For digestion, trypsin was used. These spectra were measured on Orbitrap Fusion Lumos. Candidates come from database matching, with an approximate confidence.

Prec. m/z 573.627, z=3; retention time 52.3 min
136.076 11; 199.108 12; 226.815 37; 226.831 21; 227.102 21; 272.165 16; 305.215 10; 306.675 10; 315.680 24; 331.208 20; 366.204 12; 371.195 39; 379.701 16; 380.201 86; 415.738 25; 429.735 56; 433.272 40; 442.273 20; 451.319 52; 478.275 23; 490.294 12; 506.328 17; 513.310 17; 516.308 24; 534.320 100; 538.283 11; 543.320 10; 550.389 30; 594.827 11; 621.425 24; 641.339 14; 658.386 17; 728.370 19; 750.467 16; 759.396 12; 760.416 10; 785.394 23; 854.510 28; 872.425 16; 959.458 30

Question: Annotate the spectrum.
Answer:
- 478.275: y4
- 641.339: y5 +Y
- 728.370: y6 +S
- 785.394: y7 +G
- 872.425: y8 +S
- 959.458: y9 +S
- 433.272: b2 +(+304.21)-GA
- 534.320: b3 +T
- 760.416: b5 +PE
- 516.308: b3-H2O
- 506.328: a3
- 136.076: imm(Y)
- 305.215: tag ion

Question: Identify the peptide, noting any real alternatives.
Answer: (+304.21)-GATPESSGSYGFVR (prob. 99%)

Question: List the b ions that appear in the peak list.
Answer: b2, b3 and b5.

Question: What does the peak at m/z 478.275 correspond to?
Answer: m/z 478.275 corresponds to y4, i.e. the last 4 residues (GFVR), charge 1+.

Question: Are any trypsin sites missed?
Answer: No.

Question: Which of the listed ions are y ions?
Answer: y4, y5, y6, y7, y8 and y9.